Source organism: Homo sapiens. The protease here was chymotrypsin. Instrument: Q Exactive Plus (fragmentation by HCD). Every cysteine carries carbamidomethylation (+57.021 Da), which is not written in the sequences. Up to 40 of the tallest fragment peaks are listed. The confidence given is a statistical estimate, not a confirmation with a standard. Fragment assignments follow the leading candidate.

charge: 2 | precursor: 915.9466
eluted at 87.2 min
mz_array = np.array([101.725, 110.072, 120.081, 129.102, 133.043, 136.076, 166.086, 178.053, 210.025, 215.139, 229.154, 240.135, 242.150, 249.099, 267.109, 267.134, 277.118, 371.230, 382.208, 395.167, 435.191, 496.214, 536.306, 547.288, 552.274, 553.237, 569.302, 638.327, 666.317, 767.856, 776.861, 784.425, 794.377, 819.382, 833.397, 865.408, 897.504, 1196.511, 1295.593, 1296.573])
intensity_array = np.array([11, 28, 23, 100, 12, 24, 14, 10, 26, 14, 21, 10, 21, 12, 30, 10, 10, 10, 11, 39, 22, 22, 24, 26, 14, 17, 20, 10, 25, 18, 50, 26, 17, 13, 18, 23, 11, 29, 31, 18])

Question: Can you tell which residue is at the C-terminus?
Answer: Phenylalanine, symbol F.

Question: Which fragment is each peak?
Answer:
110.07  Imm-H
120.08  Imm-F
166.09  y1
242.15  internal IQ
249.10  b2-H2O
267.11  b2
371.23  internal KEI
395.17  b3
496.21  b4
536.31  y4
553.24  b5
638.33  a6
666.32  b6
767.86  b14-H2O++
776.86  b14++
794.38  b7
833.40  b15++
865.41  b8
1196.51  b11
1295.59  b12

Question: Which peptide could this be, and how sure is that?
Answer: [Acetyl]-SHQTGIQASEDVKEIF (confidence 99%)

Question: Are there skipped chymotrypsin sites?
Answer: Missed sites: 0.

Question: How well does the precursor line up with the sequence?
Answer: m/z calculated: 915.9471. Resulting error: -0.5 ppm.